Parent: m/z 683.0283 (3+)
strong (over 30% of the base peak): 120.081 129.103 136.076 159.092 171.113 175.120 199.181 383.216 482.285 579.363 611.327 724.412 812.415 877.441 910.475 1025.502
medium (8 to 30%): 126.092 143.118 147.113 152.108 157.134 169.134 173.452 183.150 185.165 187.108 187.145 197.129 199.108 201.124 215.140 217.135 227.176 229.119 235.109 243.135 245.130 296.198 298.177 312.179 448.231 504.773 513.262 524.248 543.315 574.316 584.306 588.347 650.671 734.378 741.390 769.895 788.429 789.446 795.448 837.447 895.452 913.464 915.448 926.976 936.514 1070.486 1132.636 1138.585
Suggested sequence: TADQGDTIIPVVITVYADR, highly likely
Modifications: none; Monoisotopic mass: 2046.0633 Da; Precursor error: -0.1 ppm; Intensity explained: 10%; Bonds covered: 5 of 18; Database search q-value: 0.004
Ion assignments: 136.076 (Imm-Y); 175.120 (y1); 1132.636 (y10); 837.447 (y7); 936.514 (y8); 915.448 (b9); 524.248 (y4)

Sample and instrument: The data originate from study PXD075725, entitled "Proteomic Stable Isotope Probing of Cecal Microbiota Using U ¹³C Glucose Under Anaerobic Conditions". Conditions of this sample: organism: mouse cecal microbiota; treatment: 100% U-13C glucose labelling; medium: deoxygenated M9 medium with 0.3 g/L sodium thioglycolate; setting: anaerobic incubation. The enzyme used for digestion was trypsin. MS/MS on Orbitrap Fusion Lumos, fragmentation by HCD.